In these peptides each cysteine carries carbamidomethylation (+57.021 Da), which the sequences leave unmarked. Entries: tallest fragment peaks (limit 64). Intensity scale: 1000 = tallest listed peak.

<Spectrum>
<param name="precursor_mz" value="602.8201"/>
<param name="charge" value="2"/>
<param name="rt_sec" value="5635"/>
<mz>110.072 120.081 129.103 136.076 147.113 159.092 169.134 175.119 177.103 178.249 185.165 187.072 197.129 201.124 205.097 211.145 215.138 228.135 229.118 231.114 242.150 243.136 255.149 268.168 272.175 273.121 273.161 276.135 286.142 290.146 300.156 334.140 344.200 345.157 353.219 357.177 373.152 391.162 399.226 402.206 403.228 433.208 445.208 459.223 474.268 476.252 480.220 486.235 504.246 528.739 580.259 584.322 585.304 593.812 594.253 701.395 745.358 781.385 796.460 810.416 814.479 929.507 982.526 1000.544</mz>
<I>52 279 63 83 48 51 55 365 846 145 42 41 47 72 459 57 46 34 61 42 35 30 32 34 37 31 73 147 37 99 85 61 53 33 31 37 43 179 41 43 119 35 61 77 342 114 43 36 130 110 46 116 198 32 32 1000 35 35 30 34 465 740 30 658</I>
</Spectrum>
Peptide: GFADLVQAIDR (confident)
Formula: C53H85N15O17
Theoretical neutral mass: 1203.6248 Da
Error: +0.7 ppm
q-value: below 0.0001
Observed mass: 1203.626 Da
Residues the ladder does not order: G1-F2, V6-Q7
What each peak is: y1 +R 175.119; y2 +D 290.146; y3 +I 403.228; y4 +A 474.268; y6 +VQ 701.395; y7 +L 814.479; y8 +D 929.507; y9 +A 1000.544; b2 +GF 205.097; b3 +A 276.135; b4 +D 391.162; b5 +L 504.246; y2-NH3 273.121; y7-NH3^2 399.226; y9-H2O 982.526; b4-H2O 373.152; b5-H2O 486.235; b6-H2O 585.304; a2 177.103; a5 476.252; parent-H2O^2 593.812; internal AD 187.072; internal DL-CO 201.124; internal VQ 228.135; internal DL 229.118; internal ADL 300.156; internal FAD 334.140; Imm-F 120.081

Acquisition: Sample source (organism): Moorella thermoacetica ATCC 39073. Recorded for this sample: strain: ATCC 39073. Proteins were cut into peptides with trypsin. Precursors were fragmented using HCD; instrument: Orbitrap Fusion Lumos.